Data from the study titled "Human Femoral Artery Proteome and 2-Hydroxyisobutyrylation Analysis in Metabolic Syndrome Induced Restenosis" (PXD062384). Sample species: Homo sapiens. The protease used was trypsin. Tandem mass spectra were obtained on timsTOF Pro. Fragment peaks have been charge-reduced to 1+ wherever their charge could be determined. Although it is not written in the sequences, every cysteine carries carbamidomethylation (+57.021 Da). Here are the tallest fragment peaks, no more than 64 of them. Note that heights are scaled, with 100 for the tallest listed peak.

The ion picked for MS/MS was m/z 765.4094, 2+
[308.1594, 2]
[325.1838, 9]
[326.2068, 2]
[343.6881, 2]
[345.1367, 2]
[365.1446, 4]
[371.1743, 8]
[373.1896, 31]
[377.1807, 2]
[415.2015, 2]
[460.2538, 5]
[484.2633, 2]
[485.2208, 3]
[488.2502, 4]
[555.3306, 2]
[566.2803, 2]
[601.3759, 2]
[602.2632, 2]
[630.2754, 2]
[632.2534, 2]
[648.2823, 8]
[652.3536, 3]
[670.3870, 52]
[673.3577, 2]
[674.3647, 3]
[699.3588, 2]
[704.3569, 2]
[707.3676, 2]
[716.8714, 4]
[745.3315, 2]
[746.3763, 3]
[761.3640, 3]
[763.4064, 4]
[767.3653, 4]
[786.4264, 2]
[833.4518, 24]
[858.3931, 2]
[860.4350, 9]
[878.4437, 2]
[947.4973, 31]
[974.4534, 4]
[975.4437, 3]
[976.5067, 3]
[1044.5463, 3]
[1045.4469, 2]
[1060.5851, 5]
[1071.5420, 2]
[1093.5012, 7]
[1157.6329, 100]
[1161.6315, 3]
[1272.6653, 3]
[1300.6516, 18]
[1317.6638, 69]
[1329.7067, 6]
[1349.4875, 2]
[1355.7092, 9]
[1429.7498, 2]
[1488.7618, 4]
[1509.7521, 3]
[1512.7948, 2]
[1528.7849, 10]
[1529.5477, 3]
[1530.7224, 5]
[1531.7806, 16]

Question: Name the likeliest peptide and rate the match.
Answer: VLCPINYPLSPTR - 99%

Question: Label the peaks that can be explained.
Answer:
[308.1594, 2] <?>
[325.1838, 9] <?>
[326.2068, 2] <?>
[343.6881, 2] <?>
[345.1367, 2] <?>
[365.1446, 4] <?>
[371.1743, 8] <int. LCP>
[373.1896, 31] <b3>
[377.1807, 2] <?>
[415.2015, 2] <?>
[460.2538, 5] <y4>
[484.2633, 2] <int. LCPI>
[485.2208, 3] <int. CPIN>
[488.2502, 4] <int. PINY>
[555.3306, 2] <y5-H2O>
[566.2803, 2] <?>
[601.3759, 2] <?>
[602.2632, 2] <?>
[630.2754, 2] <?>
[632.2534, 2] <?>
[648.2823, 8] <?>
[652.3536, 3] <?>
[670.3870, 52] <y6>
[673.3577, 2] <?>
[674.3647, 3] <?>
[699.3588, 2] <?>
[704.3569, 2] <?>
[707.3676, 2] <y12-NH3²⁺>
[716.8714, 4] <?>
[745.3315, 2] <?>
[746.3763, 3] <?>
[761.3640, 3] <?>
[763.4064, 4] <?>
[767.3653, 4] <?>
[786.4264, 2] <?>
[833.4518, 24] <y7>
[858.3931, 2] <?>
[860.4350, 9] <b7>
[878.4437, 2] <?>
[947.4973, 31] <y8>
[974.4534, 4] <?>
[975.4437, 3] <?>
[976.5067, 3] <?>
[1044.5463, 3] <?>
[1045.4469, 2] <?>
[1060.5851, 5] <y9>
[1071.5420, 2] <?>
[1093.5012, 7] <?>
[1157.6329, 100] <y10>
[1161.6315, 3] <?>
[1272.6653, 3] <?>
[1300.6516, 18] <y11-NH3>
[1317.6638, 69] <y11>
[1329.7067, 6] <?>
[1349.4875, 2] <?>
[1355.7092, 9] <b12>
[1429.7498, 2] <?>
[1488.7618, 4] <?>
[1509.7521, 3] <?>
[1512.7948, 2] <?>
[1528.7849, 10] <?>
[1529.5477, 3] <?>
[1530.7224, 5] <?>
[1531.7806, 16] <?>

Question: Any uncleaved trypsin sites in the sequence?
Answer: It has none.

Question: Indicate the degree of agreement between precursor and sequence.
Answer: The theoretical m/z is 765.4109, which gives an error of -1.9 ppm.